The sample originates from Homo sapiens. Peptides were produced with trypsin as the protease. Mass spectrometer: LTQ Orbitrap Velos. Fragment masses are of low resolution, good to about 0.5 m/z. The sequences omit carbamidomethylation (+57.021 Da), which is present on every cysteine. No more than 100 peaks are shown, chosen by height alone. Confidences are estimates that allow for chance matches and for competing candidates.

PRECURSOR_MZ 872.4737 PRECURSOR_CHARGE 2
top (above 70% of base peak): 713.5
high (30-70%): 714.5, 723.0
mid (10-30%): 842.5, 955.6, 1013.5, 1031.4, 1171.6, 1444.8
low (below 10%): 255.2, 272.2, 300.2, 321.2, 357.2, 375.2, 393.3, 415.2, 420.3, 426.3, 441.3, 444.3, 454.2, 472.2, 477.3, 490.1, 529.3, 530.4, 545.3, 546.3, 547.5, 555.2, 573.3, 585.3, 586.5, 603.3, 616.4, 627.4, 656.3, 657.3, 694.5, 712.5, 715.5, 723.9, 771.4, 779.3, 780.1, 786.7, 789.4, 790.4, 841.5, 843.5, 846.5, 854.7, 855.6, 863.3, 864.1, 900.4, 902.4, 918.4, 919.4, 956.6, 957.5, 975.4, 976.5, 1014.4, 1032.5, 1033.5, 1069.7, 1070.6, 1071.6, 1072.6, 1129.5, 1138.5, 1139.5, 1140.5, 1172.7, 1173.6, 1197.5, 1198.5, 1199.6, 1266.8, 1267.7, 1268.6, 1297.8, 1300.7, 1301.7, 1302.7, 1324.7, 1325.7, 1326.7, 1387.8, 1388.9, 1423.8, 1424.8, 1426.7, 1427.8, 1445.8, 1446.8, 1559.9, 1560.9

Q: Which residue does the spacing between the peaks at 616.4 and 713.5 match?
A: The gap amounts to 97.1; the matching residue is proline (P) at residue mass 97.1.

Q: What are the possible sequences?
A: WIGSETDLEPPVVK(+8.01)R(+10.01) (prob. 99%)

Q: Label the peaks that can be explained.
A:
272.2 a(2)
420.3 y(3)
545.3 a(5)
616.4 y(5)
694.5 y(12)^2
713.5 y(6)
714.5 y(6) 13C
723.0 y(13)^2
771.4 b(7)-H2O
779.3 y(14)^2
789.4 b(7)
790.4 b(7) 13C
842.5 y(7)
843.5 y(7) 13C
902.4 b(8)
955.6 y(8)
956.6 y(8) 13C
1013.5 b(9)-H2O
1014.4 b(9)-H2O 13C
1031.4 b(9)
1032.5 b(9) 13C
1070.6 y(9)
1071.6 y(9) 13C
1171.6 y(10)
1172.7 y(10) 13C
1300.7 y(11)
1301.7 y(11) 13C
1444.8 y(13)
1445.8 y(13) 13C

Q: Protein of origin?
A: Protein phosphatase 1 regulatory subunit 12A (PPP1R12A, O14974), residues 17 to 31.

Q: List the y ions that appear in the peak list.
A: y3, y5, y6, y7, y8, y9, y10, y11, y12, y13 and y14.

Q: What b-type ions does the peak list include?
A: b7, b8 and b9.